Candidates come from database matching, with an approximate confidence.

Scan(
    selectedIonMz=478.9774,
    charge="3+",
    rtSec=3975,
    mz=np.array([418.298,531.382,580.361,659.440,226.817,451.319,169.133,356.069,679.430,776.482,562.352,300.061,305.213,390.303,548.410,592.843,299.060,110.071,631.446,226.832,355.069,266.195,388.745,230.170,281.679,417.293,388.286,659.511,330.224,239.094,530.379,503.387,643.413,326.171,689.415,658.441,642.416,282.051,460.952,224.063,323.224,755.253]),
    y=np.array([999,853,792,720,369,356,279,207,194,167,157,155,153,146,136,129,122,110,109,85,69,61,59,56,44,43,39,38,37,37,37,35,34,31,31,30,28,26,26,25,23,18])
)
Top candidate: [+304.2071]-LLQPVEK[+304.2071] [0.99]
Elemental formula: C54[13C]14H117N11[15N]4O17
Calculated monoisotopic mass: 1433.9103 Da
Precursor mass error: +0.1 ppm
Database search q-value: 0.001
Species: Bdellovibrio bacteriovorus
Neutral mass: 1433.910 Da
Identified fragments:
281.679	y2-H2O 2+
305.213	intact tag
326.171	int PVE
388.745	y4 2+
390.303	a1
418.298	b1
451.319	y1
503.387	a2
531.382	b2
562.352	y2-H2O
580.361	y2
631.446	a3
642.416	b3-NH3
659.440	b3
679.430	y3
776.482	y4

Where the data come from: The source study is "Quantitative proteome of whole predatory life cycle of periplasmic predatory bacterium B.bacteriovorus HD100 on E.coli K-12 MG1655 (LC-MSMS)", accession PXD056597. This sample is of Bdellovibrio bacteriovorus HD100 origin. Experimental condition: strain: HD100 and K-12 MG1655; material: cell pellet; genotype: wild type; medium: Ca/HEPES buffer. Peptides were produced with trypsin as the protease. Measurements were performed with Orbitrap Fusion Lumos as the instrument.